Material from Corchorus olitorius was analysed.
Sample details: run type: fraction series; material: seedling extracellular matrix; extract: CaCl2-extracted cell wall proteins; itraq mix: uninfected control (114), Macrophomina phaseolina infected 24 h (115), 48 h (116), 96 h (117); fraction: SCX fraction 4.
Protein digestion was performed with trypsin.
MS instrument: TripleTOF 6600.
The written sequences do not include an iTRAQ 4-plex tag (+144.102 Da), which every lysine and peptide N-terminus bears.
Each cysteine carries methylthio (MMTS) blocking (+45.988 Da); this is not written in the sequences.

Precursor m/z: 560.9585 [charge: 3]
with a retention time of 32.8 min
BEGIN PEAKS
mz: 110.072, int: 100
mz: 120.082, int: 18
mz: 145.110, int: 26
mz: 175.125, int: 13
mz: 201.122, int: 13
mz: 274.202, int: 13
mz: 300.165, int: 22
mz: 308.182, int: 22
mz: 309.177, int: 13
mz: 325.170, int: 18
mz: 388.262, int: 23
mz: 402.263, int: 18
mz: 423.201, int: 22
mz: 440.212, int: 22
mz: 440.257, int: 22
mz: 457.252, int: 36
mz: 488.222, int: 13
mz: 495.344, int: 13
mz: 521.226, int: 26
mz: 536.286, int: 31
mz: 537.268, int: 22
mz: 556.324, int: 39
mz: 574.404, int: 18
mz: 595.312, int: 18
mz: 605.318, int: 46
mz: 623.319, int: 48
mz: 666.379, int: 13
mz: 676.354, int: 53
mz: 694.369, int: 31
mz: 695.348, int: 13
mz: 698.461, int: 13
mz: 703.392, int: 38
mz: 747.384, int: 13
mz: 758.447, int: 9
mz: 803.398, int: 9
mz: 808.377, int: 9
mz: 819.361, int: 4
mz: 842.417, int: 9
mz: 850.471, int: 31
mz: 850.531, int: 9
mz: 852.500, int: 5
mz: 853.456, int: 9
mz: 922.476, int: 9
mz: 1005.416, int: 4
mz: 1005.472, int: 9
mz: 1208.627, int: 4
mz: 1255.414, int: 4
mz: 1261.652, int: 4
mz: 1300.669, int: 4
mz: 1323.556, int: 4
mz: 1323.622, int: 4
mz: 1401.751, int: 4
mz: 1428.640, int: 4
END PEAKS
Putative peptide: YIDSAHFFVPQGR 98%
Elemental formula: C76[13C]3H113N20[15N]O20 | Monoisotopic mass: 1679.8542 Da | Cleavages seen: 5 of 12 | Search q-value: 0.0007 | Source protein: DUF642 domain-containing protein (COLO4_23985, A0A1R3IDP8) | Residues: 236-248 | Neutral mass: 1679.854 Da | Order not fixed by the main ion series: Y1-D3, A5-F7, P10-R13
Peak assignments: 110.072 imm. H, 120.082 imm. F, 145.110 whole tag, 457.252 y4, 536.286 b3, 556.324 y5, 623.319 b4, 703.392 y6